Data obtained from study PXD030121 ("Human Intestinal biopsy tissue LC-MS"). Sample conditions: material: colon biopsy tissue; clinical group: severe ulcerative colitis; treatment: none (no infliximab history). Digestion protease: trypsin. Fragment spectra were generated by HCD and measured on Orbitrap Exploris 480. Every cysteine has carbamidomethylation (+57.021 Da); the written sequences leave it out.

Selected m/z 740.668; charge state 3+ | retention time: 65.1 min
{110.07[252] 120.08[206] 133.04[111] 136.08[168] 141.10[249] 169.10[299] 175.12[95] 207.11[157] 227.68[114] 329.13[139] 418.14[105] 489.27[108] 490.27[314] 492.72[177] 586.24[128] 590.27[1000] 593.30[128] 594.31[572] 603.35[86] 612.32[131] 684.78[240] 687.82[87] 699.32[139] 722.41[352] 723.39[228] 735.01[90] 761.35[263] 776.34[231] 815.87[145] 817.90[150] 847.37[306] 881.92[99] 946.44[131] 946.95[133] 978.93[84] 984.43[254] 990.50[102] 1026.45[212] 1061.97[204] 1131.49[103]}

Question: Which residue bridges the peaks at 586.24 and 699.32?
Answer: The spacing of 113.08 matches leucine or isoleucine (L/I), whose residue mass is 113.08.

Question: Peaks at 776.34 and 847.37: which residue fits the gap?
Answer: The separation is 71.03, consistent with alanine (A) at residue mass 71.04.

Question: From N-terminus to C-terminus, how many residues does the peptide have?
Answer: Residue count: 19.

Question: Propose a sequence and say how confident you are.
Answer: PACEQIYNLFHAADPCASR
Posterior probability: 0.99

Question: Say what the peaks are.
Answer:
  110.07 immonium H
  120.08 immonium F
  133.04 immonium C(cam)
  136.08 immonium Y
  141.10 a2
  169.10 b2
  175.12 y1
  329.13 b3
  418.14 int(CEQ)
  492.72 y9^2+
  586.24 b5
  590.27 y5
  699.32 b6
  761.35 y13^2+
  776.34 y7
  815.87 b14^2+
  817.90 y14^2+
  847.37 y8
  881.92 y15^2+
  946.44 y16^2+
  984.43 y9
  1026.45 y17^2+
  1061.97 y18^2+
  1131.49 y10

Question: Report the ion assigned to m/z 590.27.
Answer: Ion: y5. m/z: 590.27. Corresponds to the last 5 residues (PCASR), charge 1+.

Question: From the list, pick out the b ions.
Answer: b2, b3, b5, b6 and b14.

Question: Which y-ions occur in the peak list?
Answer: y1, y5, y7, y8, y9, y10, y13, y14, y15, y16, y17 and y18.